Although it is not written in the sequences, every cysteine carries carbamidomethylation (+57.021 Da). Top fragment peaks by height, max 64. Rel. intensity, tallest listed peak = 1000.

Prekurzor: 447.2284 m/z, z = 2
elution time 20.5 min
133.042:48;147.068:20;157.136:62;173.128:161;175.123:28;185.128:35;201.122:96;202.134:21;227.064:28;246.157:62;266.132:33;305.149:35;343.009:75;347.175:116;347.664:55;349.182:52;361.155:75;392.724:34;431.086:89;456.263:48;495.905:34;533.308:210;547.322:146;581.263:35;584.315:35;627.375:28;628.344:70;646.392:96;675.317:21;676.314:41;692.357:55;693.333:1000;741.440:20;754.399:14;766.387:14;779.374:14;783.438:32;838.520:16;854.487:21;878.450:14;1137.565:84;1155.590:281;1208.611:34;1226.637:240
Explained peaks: y2+ +AR at 246.157, y5+ +SSL at 533.308, y6+ +C at 693.333, y6++ at 347.175, b2+ +SI at 201.122, b3+ +C at 361.155, y6-H2O+ at 675.317, y6-NH3+ at 676.314, a2+ at 173.128, internal-LA-CO at 157.136, internal-LA at 185.128, imm. C(cam) at 133.042
Interpretation: SICSSLAR
Confidence: 0.90
Modified residues: only the fixed ones
Theoretical neutral mass: 892.4437 Da
Share of listed intensity explained: 52%
Bond coverage: 3 of 7
Observed mass: 892.442 Da
Residues the ladder does not order: S1-I2, S4-L6, A7-R8

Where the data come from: Proteins were digested with trypsin.